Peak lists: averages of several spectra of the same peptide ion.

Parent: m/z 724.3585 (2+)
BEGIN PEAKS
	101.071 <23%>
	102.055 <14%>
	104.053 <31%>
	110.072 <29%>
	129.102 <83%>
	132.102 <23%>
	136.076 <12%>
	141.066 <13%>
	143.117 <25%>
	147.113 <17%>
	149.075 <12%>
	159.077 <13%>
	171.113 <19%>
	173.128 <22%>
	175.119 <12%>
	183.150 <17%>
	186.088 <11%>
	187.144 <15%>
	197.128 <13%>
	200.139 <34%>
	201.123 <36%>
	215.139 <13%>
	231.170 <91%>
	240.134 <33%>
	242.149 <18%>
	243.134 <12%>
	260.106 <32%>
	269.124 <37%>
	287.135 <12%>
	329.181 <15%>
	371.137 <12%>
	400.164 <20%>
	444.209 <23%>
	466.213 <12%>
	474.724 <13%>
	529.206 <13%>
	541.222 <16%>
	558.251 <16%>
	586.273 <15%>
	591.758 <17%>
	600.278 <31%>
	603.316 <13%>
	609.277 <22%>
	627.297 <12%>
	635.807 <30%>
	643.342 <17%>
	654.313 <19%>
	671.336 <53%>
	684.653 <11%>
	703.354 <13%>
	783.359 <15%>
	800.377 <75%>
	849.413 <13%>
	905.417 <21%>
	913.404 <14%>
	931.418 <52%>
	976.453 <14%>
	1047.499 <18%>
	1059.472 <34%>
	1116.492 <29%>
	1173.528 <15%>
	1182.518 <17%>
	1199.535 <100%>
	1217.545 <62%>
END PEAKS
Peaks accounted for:
ion	m/z
y1+ +L	132.10
y2+ +V	231.17
b2+ +AK	200.14
b3+ +E	329.18
b4+ +D	444.21
b5+ +N	558.25
b6+ +I	671.34
b7+ +E	800.38
b8+ +M	931.42
b8++	466.21
b9+ +Q	1059.47
b10+ +G	1116.49
b11+ +T	1217.55
b11++	609.28
b5-NH3+	541.22
b6-NH3+	654.31
b8-H2O+	913.40
b11-H2O+	1199.54
a6+	643.34
int(GT-H2O)	141.07
int(GT)	159.08
int(TV-CO)	173.13
int(QG)	186.09
int(TV)	201.12
int(IE-CO)	215.14
int(IE)	243.13
int(MQ)	260.11
int(QGT-H2O)	269.12
int(QGT)	287.14
Q immonium	101.07
E immonium	102.06
M immonium	104.05
Top candidate: AKEDNIEMQGTVL
Conf.: secure
PTMs: none | Molecular formula: C60H102N16O23S | Calculated monoisotopic mass: 1446.7024 Da | Matched intensity: 61%

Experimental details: The sample was obtained from Escherichia coli. These are HCD spectra.